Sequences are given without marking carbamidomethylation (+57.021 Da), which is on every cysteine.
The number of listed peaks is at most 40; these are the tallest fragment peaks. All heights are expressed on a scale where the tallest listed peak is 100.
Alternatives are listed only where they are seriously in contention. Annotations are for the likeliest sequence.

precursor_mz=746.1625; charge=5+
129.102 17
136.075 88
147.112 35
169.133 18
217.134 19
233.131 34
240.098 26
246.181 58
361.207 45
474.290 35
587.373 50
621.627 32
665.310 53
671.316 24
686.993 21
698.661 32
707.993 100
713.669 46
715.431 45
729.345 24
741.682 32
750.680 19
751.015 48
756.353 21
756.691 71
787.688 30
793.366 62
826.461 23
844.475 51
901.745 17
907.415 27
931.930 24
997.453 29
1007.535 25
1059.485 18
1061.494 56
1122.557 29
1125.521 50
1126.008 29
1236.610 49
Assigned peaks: 147.112 (y(1)); 246.181 (y(2)); 361.207 (y(3)); 474.290 (y(4)); 587.373 (y(5)); 715.431 (y(6)); 844.475 (y(7)); 1007.535 (y(8)); 1122.557 (y(9)); 1236.610 (y(10)); 931.930 (b(15)++); 621.627 (b(15)+++); 997.453 (b(16)++); 665.310 (b(16)+++); 1061.494 (b(17)++); 707.993 (b(17)+++); 1125.521 (b(18)++); 750.680 (b(18)+++); 793.366 (b(19)+++); 907.415 (b(22)+++); 129.102 (y(1)-H2O); 826.461 (y(7)-H2O); 233.131 (a(2)); 136.075 (immonium Y); 751.015 (b(18)+++ 13C)
Shortlist:
* M[+15.9949]LTDKEREMAEIRDQMQQQLNDYEQLLDVK | 70%
* MLTDKEREM[+15.9949]AEIRDQMQQQLNDYEQLLDVK | 25%
Source protein: Lamin-B1 (LMNB1, P20700)
Protein's organism: Homo sapiens

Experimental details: This sample is of Homo sapiens origin. Experimental condition: clinical group: histologically normal; time: fetal; material: testis; extract: basic reversed-phase peptide fractionation; method: basic reversed-phase fractionation, LTQ Orbitrap Elite; fraction: 11. Digestion protease: trypsin. The method of fragmentation was HCD.